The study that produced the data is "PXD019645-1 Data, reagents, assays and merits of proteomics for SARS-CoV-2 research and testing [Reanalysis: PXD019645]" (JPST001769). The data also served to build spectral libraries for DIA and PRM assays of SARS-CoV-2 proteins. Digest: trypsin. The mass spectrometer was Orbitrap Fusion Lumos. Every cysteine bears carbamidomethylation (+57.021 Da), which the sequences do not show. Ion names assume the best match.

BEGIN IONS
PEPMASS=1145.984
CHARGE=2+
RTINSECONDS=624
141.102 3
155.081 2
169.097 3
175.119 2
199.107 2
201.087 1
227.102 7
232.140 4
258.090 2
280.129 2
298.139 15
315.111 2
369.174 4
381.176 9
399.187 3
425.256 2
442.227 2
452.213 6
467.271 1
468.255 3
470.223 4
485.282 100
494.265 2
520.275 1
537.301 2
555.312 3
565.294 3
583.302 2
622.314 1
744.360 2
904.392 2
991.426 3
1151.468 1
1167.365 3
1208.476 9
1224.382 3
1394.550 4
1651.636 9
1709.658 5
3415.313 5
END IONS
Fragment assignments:
485.282 → y(5)
298.139 → b(3)
1651.636 → y(15)
1208.476 → y(12)
227.102 → internal-PE
452.213 → b(5)-H2O
1394.550 → y(13)
232.140 → y(2)
470.223 → b(5)
369.174 → b(4)
169.097 → b(2)
468.255 → y(5)-NH3
141.102 → a(2)
991.426 → y(10)
555.312 → a(6)
565.294 → b(6)-H2O
399.187 → internal-PEAT
175.119 → y(1)
315.111 → internal-GPC
442.227 → a(5)
744.360 → y(8)
199.107 → internal-PE-CO
583.302 → b(6)
258.090 → internal-PC
280.129 → b(3)-H2O
155.081 → internal-GP
904.392 → y(9)
622.314 → b(7)-H2O
201.087 → internal-EA
Candidates, best first:
- APEATLGPCWGCSCGSDPGVGR: confident, 99%
Modified residues: only the fixed ones
Theoretical neutral mass: 2289.9565 Da
Explained intensity: 86%
Precursor neutral mass: 2289.953 Da
Stretches of unproven order: A1-P2, P8-C9, G11-C12, G15-D17, P18-V20